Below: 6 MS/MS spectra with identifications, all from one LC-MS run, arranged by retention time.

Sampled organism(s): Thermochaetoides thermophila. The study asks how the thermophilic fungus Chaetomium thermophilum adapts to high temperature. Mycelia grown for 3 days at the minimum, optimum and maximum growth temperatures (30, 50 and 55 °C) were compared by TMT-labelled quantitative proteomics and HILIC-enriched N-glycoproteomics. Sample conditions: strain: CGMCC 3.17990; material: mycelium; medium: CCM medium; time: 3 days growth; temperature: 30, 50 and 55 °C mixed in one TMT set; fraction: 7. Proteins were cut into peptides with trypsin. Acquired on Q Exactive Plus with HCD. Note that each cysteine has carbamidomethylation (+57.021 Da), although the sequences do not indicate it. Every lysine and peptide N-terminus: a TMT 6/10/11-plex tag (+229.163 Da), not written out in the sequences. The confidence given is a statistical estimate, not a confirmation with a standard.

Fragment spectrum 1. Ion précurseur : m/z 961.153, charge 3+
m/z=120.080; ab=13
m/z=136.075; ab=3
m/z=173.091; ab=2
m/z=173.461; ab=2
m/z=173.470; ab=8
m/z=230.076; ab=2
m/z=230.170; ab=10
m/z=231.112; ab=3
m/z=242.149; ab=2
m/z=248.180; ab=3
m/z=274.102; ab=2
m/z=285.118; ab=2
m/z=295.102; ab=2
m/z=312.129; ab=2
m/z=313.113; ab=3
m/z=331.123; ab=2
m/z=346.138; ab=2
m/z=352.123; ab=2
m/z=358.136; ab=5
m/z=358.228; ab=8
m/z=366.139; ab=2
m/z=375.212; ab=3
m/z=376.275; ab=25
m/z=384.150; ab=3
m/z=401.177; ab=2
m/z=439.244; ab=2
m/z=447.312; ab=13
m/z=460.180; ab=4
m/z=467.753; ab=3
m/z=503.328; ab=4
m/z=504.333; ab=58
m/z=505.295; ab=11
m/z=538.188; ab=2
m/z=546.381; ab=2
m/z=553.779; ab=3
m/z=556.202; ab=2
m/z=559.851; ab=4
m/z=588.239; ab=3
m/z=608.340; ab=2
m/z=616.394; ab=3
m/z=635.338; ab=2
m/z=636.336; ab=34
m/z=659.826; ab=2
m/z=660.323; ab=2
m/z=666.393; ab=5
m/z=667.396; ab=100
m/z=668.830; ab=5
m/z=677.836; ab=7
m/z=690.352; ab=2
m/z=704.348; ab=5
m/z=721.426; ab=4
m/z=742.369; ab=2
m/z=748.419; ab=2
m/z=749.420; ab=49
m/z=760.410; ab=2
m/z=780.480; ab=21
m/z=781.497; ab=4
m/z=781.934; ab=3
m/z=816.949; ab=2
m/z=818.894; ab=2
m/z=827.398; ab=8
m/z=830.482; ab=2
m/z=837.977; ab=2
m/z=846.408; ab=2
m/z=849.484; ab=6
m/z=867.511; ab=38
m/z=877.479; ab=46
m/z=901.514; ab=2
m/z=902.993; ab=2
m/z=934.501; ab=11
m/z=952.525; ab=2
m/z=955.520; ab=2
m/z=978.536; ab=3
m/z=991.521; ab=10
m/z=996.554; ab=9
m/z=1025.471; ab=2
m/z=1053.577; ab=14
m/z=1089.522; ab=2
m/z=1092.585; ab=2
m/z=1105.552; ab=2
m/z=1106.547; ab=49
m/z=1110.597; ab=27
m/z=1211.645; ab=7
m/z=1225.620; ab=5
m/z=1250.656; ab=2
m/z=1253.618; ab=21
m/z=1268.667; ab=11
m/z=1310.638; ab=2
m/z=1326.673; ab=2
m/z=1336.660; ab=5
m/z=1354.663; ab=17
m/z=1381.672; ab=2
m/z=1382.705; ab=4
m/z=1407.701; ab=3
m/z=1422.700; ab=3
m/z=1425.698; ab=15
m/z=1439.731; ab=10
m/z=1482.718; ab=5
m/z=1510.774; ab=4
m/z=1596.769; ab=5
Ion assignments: y1 (376.275); y2 (447.312); y3 (504.333); y4 (667.396); y5 (780.480); y6 (867.511); y7 (996.554); y8 (1053.577); y9 (1110.597); y10 (1211.645); y11 (1268.667); y12 (1382.705); y13 (1439.731); y14 (1510.774); b1 (358.228); b2 (505.295); y7-H2O (978.536); y9-H2O (1092.585); y11-H2O (1250.656); y13-NH3 (1422.700); y21-NH3 2+ (1106.547); int TA (173.091); int GGD (230.076); int IQ (242.149); int GES (274.102); int GGES (331.123); int QGGD (358.136); F immonium (120.080); Y immonium (136.075); tag ion (230.170)
Proposed peptides: {"QFM[Oxidation]IQGGDFTAGNGTGGESIYGAK at M+1": "strong"}
Explained intensity: 54%
Backbone bonds with an ion: 16 of 23
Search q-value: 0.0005
Protein: peptidylprolyl isomerase (CTHT_0046150, G0S9J9)
Location: 80-103
Protein's organism: Chaetomium thermophilum
Observed mass: 2880.437 Da (M+1 peak)
Order not fixed by the main ion series: M3-T10

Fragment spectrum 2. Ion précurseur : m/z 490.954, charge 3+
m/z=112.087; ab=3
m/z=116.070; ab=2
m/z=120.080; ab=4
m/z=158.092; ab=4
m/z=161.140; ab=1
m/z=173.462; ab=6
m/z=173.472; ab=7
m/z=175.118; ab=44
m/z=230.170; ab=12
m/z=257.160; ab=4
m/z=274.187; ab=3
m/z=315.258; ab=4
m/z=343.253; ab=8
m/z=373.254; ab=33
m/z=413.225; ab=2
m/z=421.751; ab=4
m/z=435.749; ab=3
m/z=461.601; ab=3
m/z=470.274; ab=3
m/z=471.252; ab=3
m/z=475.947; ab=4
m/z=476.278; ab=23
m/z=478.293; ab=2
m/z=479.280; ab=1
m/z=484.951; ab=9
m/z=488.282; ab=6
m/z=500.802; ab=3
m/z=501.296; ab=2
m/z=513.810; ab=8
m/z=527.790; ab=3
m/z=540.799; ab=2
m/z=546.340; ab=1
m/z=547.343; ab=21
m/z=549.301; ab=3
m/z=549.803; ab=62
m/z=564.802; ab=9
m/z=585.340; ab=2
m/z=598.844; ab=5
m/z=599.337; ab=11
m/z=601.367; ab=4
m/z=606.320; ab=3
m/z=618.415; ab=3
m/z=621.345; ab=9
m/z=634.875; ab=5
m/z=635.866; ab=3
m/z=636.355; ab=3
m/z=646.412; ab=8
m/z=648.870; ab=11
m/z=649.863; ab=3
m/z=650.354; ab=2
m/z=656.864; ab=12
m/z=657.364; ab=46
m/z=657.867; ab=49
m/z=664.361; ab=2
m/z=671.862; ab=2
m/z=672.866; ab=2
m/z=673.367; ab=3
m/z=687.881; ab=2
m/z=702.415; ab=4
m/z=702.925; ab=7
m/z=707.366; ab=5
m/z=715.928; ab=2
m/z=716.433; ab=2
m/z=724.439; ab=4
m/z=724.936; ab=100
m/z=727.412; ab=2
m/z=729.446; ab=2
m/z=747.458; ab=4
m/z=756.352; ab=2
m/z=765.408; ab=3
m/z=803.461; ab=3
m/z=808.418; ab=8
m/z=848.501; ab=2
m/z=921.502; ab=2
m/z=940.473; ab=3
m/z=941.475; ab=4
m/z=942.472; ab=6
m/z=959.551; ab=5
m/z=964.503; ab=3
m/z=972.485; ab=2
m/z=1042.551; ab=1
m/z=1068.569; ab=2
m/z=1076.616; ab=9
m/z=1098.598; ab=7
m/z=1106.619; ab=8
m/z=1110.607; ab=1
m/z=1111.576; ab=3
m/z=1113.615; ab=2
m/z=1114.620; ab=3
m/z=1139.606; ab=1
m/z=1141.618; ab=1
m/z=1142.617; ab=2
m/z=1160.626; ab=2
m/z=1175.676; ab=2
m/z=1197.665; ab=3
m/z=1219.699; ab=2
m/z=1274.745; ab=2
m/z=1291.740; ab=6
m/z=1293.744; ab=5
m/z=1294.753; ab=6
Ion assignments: y1 (175.118); y2 (274.187); y3 (373.254); y7 2+ (413.225); y10 2+ (564.802); b1 (343.253); b3 (547.343); b4 (646.412); b5 (747.458); b6 (848.501); b8 (1098.598); b9 (1197.665); y1-NH3 (158.092); y2-NH3 (257.160); y5-NH3 (606.320); y6-NH3 (707.366); y7-NH3 (808.418); y9-NH3 (964.503); y10-NH3 (1111.576); b5-H2O (729.446); a1 (315.258); a4 (618.415); precursor-H2O 3+ (484.951); R-NH3 immonium (112.087); F immonium (120.080); tag ion (230.170)
Proposed peptides: {"LFGVTTLDVVR plus a sodium ion in place of a proton (+21.982 Da), site not determined": "strong"}
Protein: Malate dehydrogenase (CTHT_0032190, G0S4Z3)
Location: 162-172
Protein's organism: Chaetomium thermophilum
Observed mass: 1469.840 Da

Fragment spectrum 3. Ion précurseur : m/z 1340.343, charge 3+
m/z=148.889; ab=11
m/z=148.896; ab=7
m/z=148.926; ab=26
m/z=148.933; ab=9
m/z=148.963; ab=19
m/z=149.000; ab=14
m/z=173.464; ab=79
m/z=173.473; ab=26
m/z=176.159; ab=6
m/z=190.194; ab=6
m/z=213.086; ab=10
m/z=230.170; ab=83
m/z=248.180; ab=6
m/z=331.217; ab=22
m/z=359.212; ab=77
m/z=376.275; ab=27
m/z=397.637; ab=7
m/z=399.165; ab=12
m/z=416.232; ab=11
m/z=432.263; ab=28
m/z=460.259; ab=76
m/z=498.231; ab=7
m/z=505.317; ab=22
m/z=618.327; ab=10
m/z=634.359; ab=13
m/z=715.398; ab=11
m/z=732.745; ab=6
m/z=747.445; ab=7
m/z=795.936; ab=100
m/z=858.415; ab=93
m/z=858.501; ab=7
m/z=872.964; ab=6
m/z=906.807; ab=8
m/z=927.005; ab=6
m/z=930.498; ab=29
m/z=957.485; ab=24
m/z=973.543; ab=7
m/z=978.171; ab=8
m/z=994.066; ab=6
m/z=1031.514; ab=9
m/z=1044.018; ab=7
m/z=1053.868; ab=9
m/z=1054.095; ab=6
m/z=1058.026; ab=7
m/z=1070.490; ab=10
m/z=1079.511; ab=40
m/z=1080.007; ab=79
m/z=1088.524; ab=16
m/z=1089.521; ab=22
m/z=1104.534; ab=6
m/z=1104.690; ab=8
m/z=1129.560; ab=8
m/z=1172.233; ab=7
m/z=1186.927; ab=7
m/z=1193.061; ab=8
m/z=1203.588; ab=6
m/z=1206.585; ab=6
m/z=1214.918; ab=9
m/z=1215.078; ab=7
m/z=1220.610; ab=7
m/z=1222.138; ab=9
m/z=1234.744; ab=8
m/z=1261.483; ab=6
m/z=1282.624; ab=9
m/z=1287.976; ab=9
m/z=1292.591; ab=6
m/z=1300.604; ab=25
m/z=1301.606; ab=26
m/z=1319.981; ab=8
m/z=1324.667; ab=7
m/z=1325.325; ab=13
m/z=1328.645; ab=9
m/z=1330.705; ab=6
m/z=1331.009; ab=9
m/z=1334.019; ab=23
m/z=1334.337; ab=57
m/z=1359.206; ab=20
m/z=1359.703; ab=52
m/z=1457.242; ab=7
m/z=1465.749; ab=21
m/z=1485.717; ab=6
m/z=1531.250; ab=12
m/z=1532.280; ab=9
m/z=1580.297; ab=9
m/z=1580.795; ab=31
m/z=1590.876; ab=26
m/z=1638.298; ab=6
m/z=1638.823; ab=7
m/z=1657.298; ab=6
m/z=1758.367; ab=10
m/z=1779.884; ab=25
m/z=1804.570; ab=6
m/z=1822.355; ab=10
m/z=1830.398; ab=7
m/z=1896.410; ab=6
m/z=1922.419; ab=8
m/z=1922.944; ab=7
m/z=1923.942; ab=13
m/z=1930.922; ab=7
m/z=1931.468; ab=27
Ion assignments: y1 (376.275); y2 (505.317); y3 (634.359); y4 (747.445); y5 (1104.690); y12 2+ (930.498); y18 2+ (1359.206); y22 2+ (1580.297); b1 (359.212); b2 (460.259); b5 (858.415); b6 (957.485); b7 (1088.524); b9 (1300.604); b15 2+ (1079.511); b19 2+ (1292.591); y11-H2O 2+ (872.964); a1 (331.217); a2 (432.263); int PWD (399.165); int PWDV (498.231); tag ion (230.170); b15 2+ iso1 (1080.007); b7 iso1 (1089.521); b9 iso1 (1301.606); y18 2+ iso1 (1359.703); y22 2+ iso1 (1580.795)
Proposed peptides: {"ETPWDVMPDLYFYRDPEAEAEEKIEEK at M+2": "very strong"}
Explained intensity: 48%
Backbone bonds with an ion: 13 of 26
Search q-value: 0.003
Protein: Small ribosomal subunit protein uS2 (RPS0, G0RYF9)
Location: 195-221
Protein's organism: Chaetomium thermophilum
Observed mass: 4018.007 Da (M+2 peak)
Order not fixed by the main ion series: P3-D5, P8-D9, L10-D15, P16-E19, A20-E22

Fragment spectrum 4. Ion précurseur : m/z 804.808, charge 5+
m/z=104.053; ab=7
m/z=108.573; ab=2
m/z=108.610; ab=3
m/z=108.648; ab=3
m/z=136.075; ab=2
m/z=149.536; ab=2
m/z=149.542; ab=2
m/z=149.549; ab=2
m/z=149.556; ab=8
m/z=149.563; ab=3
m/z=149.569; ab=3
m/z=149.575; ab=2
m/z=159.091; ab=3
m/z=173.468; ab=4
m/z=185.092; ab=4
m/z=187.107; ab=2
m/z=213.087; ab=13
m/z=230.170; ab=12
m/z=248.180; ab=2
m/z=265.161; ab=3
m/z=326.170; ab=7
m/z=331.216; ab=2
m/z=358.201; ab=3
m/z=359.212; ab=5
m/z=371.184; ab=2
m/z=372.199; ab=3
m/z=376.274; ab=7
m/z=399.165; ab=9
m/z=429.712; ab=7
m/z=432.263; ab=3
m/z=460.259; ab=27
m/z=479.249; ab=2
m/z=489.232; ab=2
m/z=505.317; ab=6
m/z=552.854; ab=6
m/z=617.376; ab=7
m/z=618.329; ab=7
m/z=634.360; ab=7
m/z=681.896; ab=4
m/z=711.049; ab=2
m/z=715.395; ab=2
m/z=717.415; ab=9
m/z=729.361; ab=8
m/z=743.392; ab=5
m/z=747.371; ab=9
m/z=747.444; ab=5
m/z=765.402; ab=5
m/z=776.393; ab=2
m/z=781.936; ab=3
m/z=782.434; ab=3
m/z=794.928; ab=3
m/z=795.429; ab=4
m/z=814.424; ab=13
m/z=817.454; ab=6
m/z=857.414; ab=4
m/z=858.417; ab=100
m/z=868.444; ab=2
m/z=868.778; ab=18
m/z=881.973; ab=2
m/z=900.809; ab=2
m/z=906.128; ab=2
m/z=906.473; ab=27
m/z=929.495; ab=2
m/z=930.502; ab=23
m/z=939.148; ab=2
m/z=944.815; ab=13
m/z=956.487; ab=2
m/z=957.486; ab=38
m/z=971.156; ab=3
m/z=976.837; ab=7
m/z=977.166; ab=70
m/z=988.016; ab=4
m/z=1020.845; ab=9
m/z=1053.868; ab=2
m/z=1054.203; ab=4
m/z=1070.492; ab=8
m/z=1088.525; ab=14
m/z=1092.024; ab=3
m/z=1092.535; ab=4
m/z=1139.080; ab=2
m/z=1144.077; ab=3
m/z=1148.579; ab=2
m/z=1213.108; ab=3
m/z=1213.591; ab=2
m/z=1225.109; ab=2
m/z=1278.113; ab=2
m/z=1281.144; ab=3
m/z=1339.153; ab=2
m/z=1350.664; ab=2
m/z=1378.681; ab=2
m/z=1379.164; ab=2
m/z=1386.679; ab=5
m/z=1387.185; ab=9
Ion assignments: y1 (376.274); y2 (505.317); y3 (634.360); y4 (747.444); y5 2+ (552.854); y6 2+ (617.376); y7 2+ (681.896); y8 2+ (717.415); y9 2+ (781.936); y10 2+ (817.454); y11 2+ (881.973); y12 2+ (930.502); y13 2+ (988.016); y14 3+ (711.049); y15 3+ (765.402); y16 3+ (814.424); y17 3+ (868.778); y18 3+ (906.473); y19 3+ (944.815); y20 3+ (977.166); y21 3+ (1020.845); y22 3+ (1053.868); b1 (359.212); b2 (460.259); b4 (743.392); b5 (858.417); b6 (957.486); b7 (1088.525); y15-NH3 2+ (1139.080); a1 (331.216); a2 (432.263); a4 (715.395); a6 (929.495); int PD-CO (185.092); int PD (213.087); int PDL (326.170); int PWD (399.165); int PDLY (489.232); M immonium (104.053); Y immonium (136.075); W immonium (159.091); tag ion (230.170); y9 2+ iso1 (782.434); y22 3+ iso1 (1054.203)
Proposed peptides: {"ETPWDVMPDLYFYRDPEAEAEEKIEEK at M+3": "very strong"}
Explained intensity: 75%
Backbone bonds with an ion: 25 of 26
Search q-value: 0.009
Protein: Small ribosomal subunit protein uS2 (RPS0, G0RYF9)
Location: 195-221
Protein's organism: Chaetomium thermophilum
Observed mass: 4019.004 Da (M+3 peak)
Order not fixed by the main ion series: P3-W4

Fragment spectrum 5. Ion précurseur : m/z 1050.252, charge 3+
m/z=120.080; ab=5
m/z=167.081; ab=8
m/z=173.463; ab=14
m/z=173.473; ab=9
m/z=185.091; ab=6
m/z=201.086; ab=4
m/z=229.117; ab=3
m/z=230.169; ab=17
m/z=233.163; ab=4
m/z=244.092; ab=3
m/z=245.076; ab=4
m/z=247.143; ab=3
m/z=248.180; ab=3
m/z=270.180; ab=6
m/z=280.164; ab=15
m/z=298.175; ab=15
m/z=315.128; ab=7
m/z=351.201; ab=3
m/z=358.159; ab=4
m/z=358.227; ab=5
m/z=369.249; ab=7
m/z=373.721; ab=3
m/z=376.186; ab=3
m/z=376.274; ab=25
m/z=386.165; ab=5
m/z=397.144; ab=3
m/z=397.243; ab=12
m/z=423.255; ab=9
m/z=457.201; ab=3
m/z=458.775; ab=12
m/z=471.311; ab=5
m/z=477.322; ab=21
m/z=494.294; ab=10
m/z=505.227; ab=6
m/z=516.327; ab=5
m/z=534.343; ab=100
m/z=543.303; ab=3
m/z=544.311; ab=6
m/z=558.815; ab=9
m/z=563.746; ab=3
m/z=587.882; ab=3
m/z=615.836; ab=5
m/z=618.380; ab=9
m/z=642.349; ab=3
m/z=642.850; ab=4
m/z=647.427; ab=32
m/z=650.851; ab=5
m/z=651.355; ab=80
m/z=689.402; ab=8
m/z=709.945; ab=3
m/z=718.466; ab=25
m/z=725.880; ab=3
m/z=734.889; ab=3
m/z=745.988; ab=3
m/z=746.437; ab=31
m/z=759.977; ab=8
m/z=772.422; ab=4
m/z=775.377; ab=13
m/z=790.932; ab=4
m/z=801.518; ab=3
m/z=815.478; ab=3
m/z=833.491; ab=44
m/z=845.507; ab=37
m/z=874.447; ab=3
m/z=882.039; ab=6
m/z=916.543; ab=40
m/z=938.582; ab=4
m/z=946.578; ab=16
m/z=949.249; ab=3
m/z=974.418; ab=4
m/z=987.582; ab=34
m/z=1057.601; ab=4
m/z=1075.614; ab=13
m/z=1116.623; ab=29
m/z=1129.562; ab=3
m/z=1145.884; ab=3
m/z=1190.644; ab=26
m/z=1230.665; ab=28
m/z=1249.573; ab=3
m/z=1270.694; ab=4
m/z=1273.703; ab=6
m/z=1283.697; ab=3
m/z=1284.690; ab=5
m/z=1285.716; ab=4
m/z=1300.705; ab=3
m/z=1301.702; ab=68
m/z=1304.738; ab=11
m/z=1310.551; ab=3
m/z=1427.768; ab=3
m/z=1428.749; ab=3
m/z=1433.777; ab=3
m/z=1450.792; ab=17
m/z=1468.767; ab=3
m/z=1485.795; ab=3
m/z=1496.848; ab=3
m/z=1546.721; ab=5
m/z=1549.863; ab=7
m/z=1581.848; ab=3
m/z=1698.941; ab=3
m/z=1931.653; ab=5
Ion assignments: y1 (376.274); y2 (477.322); y3 (534.343); y4 (647.427); y5 (718.466); y6 (833.491); y7 (946.578); y8 (1075.614); y9 (1190.644); y11 (1450.792); y12 (1549.863); b1 (358.227); b2 (471.311); b3 (618.380); b4 (746.437); b5 (845.507); b6 (916.543); b7 (987.582); b8 (1116.623); b9 (1230.665); b10 (1301.702); b12 (1485.795); y3-H2O (516.327); y6-H2O (815.478); y8-H2O (1057.601); y10-H2O (1285.716); y11-NH3 (1433.777); b10-H2O (1283.697); b12-NH3 (1468.767); b13-NH3 (1581.848); a10 (1273.703); int PS-H2O (167.081); int PS (185.091); int AE (201.086); int ID (229.117); int EN (244.092); int DE (245.076); int VF (247.143); int PSI-H2O (280.164); int PSI (298.175); int AEN (315.128); int IDE (358.159); int FID (376.186); int AAEN (386.165); int PSIV (397.243); int FIDE (505.227); int PSIVF (544.311); F immonium (120.080); tag ion (230.169); b10-H2O iso1 (1284.690)
Proposed peptides: {"QLFQVAAENAPSIVFIDEIDAIGTK at M+1": "very strong"}
Explained intensity: 71%
Backbone bonds with an ion: 22 of 24
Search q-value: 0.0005
Protein: 26S proteasome regulatory subunit 4 homolog (CTHT_0068820, G0SH60)
Location: 288-312
Protein's organism: Chaetomium thermophilum
Observed mass: 3147.734 Da (M+1 peak)
Order not fixed by the main ion series: P11-S12, F15-I16

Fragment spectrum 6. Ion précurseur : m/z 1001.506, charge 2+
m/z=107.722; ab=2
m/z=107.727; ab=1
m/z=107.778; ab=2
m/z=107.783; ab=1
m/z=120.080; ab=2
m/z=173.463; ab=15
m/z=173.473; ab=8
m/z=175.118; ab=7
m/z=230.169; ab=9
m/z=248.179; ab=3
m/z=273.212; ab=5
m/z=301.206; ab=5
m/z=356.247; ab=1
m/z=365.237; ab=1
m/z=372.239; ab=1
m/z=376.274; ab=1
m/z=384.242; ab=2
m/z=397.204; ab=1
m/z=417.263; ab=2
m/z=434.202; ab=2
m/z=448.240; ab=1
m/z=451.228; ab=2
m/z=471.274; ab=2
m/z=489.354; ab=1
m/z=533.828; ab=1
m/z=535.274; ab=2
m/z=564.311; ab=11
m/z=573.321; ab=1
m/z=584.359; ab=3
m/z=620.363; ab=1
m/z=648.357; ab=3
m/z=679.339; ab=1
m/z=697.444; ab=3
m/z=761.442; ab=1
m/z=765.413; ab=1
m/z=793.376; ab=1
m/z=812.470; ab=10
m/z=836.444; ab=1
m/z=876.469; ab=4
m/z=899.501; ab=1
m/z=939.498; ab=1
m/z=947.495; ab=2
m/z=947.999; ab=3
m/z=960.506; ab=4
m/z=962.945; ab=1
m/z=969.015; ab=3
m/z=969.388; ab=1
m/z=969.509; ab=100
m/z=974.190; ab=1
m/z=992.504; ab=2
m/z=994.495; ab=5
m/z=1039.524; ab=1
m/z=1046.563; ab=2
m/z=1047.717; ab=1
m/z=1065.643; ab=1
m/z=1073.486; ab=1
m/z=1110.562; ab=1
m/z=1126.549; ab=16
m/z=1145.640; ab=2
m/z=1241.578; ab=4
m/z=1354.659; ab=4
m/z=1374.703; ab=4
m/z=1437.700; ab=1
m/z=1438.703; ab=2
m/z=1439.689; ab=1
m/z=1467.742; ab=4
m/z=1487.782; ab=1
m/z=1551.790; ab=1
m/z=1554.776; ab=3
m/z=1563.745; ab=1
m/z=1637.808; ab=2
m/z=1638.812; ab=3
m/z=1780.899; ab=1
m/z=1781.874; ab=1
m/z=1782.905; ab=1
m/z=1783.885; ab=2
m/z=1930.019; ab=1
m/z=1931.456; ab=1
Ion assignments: y1 (175.118); y3 (451.228); y4 (564.311); y5 (679.339); y6 (793.376); y8 (1039.524); y9 (1126.549); y10 (1241.578); y11 (1354.659); y12 (1467.742); y13 (1554.776); b1 (301.206); b2 (448.240); b3 (535.274); b4 (648.357); b5 (761.442); b6 (876.469); b8 (1110.562); b11 (1438.703); b12 (1551.790); y3-NH3 (434.202); y14-CH4SO (1637.808); b2-CH4SO (384.242); b3-CH4SO (471.274); b4-CH4SO (584.359); b5-CH4SO (697.444); b6-CH4SO (812.470); b7-CH4SO (899.501); b8-CH4SO (1046.563); b9-CH4SO (1145.640); b11-CH4SO (1374.703); b12-CH4SO (1487.782); a1 (273.212); a4 (620.363); precursor-CH4SO 2+ (969.509); precursor-H2O 2+ (992.504); F immonium (120.080); tag ion (230.169); y14-CH4SO iso1 (1638.812)
Proposed peptides: {"AM[Oxidation]SILN[Deamidated]SFVNDIFER": "very strong"}
Explained intensity: 74%
Backbone bonds with an ion: 13 of 14
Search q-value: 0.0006
Protein: Histone H2B (CTHT_0048210, G0SAY2)
Location: 72-86
Protein's organism: Chaetomium thermophilum
Observed mass: 2000.997 Da
Order not fixed by the main ion series: F13-E14